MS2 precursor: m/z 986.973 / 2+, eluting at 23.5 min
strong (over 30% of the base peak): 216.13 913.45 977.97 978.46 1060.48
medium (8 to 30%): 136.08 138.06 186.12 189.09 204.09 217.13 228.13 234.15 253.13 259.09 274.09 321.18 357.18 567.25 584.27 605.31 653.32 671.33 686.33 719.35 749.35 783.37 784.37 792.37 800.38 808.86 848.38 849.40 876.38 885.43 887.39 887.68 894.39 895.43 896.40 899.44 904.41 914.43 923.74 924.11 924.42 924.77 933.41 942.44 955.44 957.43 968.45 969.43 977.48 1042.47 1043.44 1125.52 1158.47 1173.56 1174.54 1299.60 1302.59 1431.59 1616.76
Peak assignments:
605.31 y5+
719.35 y6+ +N
848.38 y7+ +E
1060.48 y9+ +PD
1173.56 y10+ +L
1302.59 y11+ +E
1431.59 y12+ +E
1616.76 y14+ +GK
808.86 y14++
228.13 b3+ +GAV
357.18 b4+ +E
671.33 b7+ +GKE
800.38 b8+ +E
913.45 b9+ +L
1125.52 b11+ +PD
792.37 b15++
259.09 y2-H2O+
1042.47 y9-H2O+
1043.44 y9-NH3+
914.43 y16-NH3++
653.32 b7-H2O+
783.37 b8-NH3+
895.43 b9-H2O+
896.40 b9-NH3+
904.41 b17-H2O++
977.97 prec-H2O++
978.46 prec-NH3++
186.12 int GK
216.13 int KS
217.13 int KS 13C
849.40 y7+ 13C
Putative IDs: {"GAVEGKEELPDENKSLEE": "secure"}
Modified residues: none
Explained intensity: 61%
Bonds covered: 10 of 17
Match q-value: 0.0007
Organism: Homo sapiens
Order not shown by the fragments: G1-V3, G5-K6, P10-D11, K14-S15, L16-E18

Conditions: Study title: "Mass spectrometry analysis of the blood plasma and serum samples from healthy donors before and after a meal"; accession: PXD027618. Taxon: Homo sapiens. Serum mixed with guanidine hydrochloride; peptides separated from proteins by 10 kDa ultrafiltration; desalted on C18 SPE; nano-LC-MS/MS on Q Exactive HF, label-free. There was no protease digestion in this experiment. Data were collected on Q Exactive HF.